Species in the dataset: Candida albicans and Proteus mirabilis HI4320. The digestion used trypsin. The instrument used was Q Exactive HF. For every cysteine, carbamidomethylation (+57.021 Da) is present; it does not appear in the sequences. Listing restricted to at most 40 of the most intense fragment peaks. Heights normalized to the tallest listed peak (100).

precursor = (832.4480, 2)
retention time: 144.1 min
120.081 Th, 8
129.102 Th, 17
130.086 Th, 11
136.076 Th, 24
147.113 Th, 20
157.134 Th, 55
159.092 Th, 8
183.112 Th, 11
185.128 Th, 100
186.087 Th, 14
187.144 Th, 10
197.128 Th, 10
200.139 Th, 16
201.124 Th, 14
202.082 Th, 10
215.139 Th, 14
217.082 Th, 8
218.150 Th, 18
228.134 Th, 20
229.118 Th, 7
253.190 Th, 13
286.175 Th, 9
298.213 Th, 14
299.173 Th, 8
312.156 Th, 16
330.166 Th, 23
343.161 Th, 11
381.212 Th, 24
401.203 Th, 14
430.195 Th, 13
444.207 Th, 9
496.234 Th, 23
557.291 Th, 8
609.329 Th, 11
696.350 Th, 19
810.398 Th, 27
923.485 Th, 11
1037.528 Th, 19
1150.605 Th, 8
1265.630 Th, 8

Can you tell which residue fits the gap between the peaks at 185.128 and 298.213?
The peaks are 113.085 apart, matching leucine or isoleucine (L/I) with residue mass 113.084.

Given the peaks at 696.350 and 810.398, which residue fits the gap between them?
Delta = 114.048; match: asparagine (N) (residue mass 114.043).

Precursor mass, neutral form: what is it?
1662.881 Da, obtained as 2 × (m/z − 1.00728).

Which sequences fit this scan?
IALTDLNINSLDYAK
How sure: 0.99

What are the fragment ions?
b2: 185.128
a2: 157.134
y7: 810.398
y3: 381.212
immonium Y: 136.076
int. LTD: 330.166
y4: 496.234
int. LN: 228.134
y1: 147.113
y6: 696.350
y9: 1037.528
y2: 218.150
y1-H2O: 129.102
int. LTD-H2O: 312.156
y2-H2O: 200.139
int. LT: 215.139
b3: 298.213
y2-NH3: 201.124
int. ALTD: 401.203
int. NSLD: 430.195
y5: 609.329
y8: 923.485
int. DLN: 343.161
y1-NH3: 130.086
int. NS: 202.082
int. LT-CO: 187.144
int. LT-H2O: 197.128
int. TDLN: 444.207
int. ALT: 286.175
y11: 1265.630
y10: 1150.605
int. TD: 217.082
int. DL: 229.118